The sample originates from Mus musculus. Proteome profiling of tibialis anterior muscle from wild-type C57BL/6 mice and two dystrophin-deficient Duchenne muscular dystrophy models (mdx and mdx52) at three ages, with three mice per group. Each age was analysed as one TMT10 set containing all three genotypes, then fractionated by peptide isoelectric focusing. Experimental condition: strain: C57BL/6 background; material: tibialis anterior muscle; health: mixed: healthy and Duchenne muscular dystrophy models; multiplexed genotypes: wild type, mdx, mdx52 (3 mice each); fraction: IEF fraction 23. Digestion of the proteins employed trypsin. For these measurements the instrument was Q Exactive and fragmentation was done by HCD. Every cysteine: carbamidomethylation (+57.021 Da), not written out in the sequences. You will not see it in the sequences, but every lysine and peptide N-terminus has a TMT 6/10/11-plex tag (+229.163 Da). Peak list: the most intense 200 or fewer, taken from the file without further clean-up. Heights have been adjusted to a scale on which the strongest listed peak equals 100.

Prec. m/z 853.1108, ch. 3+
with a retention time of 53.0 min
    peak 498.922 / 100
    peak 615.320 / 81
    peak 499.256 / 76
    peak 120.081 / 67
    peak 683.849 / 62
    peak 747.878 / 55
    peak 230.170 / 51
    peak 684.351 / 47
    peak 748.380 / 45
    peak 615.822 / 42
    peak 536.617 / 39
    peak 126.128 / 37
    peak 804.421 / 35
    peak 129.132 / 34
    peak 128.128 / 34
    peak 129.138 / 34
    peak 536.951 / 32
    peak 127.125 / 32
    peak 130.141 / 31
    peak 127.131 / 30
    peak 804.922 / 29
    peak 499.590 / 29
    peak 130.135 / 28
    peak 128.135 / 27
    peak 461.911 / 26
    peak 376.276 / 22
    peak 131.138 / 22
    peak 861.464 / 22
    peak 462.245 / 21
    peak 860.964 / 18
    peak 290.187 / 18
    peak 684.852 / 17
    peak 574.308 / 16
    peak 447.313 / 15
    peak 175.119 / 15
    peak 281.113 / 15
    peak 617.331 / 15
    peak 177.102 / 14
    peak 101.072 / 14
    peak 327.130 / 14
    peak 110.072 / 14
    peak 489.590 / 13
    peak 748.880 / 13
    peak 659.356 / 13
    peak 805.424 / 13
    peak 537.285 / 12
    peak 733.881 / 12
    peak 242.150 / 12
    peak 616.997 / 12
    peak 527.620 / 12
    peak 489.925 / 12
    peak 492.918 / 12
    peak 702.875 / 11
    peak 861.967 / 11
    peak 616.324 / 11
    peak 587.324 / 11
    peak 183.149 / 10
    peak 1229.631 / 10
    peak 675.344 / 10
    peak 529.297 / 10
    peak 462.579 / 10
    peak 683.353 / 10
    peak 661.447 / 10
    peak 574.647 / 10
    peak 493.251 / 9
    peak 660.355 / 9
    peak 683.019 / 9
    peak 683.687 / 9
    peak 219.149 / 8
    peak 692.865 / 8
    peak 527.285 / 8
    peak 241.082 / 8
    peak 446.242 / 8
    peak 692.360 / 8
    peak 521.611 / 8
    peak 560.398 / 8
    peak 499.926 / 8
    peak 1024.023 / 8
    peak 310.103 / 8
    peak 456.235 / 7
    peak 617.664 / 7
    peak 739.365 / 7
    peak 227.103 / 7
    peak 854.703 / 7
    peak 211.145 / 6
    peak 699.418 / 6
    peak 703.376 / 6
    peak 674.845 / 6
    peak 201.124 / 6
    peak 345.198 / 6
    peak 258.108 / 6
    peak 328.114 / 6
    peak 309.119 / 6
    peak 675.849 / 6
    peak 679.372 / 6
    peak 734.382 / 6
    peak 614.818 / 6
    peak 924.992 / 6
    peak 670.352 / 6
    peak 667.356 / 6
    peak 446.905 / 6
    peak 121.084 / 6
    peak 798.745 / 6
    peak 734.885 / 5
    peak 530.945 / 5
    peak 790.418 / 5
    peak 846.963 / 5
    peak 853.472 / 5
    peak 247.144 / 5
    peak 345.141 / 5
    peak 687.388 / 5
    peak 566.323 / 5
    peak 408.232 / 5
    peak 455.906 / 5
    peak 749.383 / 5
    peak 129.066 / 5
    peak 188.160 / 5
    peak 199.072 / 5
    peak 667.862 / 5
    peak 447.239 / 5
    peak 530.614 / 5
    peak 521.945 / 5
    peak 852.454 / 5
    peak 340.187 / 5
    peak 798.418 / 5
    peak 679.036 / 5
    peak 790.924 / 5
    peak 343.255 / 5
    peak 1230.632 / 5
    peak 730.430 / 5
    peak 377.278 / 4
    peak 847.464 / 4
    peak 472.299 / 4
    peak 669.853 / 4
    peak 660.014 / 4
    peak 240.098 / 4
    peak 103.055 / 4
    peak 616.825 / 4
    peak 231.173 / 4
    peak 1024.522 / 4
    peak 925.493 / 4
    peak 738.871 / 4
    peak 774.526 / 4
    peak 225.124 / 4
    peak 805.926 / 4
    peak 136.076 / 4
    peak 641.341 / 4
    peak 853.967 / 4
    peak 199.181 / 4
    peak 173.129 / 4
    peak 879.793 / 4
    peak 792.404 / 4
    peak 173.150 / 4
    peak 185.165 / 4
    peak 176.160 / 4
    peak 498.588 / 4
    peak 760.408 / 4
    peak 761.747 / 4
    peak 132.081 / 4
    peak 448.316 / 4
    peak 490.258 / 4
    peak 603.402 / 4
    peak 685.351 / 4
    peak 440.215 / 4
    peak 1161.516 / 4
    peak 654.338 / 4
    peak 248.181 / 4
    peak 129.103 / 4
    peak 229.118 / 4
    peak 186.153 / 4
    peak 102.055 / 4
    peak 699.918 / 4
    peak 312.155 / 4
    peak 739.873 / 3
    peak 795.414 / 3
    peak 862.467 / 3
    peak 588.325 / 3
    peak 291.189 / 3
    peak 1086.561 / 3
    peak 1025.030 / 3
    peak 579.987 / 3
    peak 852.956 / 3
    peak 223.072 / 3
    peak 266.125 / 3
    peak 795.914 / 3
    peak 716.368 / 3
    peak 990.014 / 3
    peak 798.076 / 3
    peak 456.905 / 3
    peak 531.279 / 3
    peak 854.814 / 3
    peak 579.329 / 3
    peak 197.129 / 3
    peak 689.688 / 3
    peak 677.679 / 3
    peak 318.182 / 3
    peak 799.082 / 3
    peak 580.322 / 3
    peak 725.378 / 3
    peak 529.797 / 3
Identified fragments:
y2 +FD 281.113
b4 659.356
b5++ +R 408.232
b7++ +LE 529.297
b9 +GD 1229.631
b9++ 615.320
b10++ +H 683.849
b11++ +Q 747.878
b12++ +L 804.421
b13++ +L 860.964
b14++ +Q 924.992
b4-H2O 641.341
b10-H2O++ 674.845
b11-H2O++ 738.871
b11-NH3++ 739.365
b12-H2O++ 795.414
b16-H2O++ 1024.023
internal-QES-H2O 327.130
internal-QES 345.141
imm Q 101.072
imm E 102.055
imm H 110.072
imm F 120.081
cleaved tag 230.170
tag reporter 126.128
tag reporter 127.125
tag reporter 127.131
tag reporter 128.128
tag reporter 128.135
tag reporter 129.132
tag reporter 129.138
tag reporter 130.135
tag reporter 130.141
tag reporter 131.138
imm F iso1 121.084
cleaved tag iso1 231.173
b7++ iso1 529.797
b9++ iso1 615.822
b9++ iso2 616.324
b9++ iso3 616.825
b4 iso1 660.355
b10-H2O++ iso1 675.344
b10-H2O++ iso2 675.849
b10++ iso1 684.351
b10++ iso2 684.852
b10++ iso3 685.351
b11-NH3++ iso1 739.873
b11++ iso1 748.380
b11++ iso2 748.880
b11++ iso3 749.383
b12-H2O++ iso1 795.914
b12++ iso1 804.922
b12++ iso2 805.424
b12++ iso3 805.926
b13++ iso1 861.464
b13++ iso2 861.967
b13++ iso3 862.467
b14++ iso1 925.493
b16-H2O++ iso1 1024.522
b16-H2O++ iso2 1025.030
b9 iso1 1230.632
Likeliest peptide: SNIDRLEGDHQLLQESLVFD
Assignment confidence: confident, 99%
Also possible: none close
Mods: only the fixed ones
Calculated monoisotopic mass: 2556.3023 Da
Precursor error: +3.2 ppm
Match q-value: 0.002
Protein match: Alpha-actinin-3 (Actn3, O88990)
Position in protein: 696-715
Protein's organism: Mus musculus
Specificity: one end was not made by the enzyme
Residues the ladder does not order: S1-D4, L6-E7, G8-D9, E15-V18, F19-D20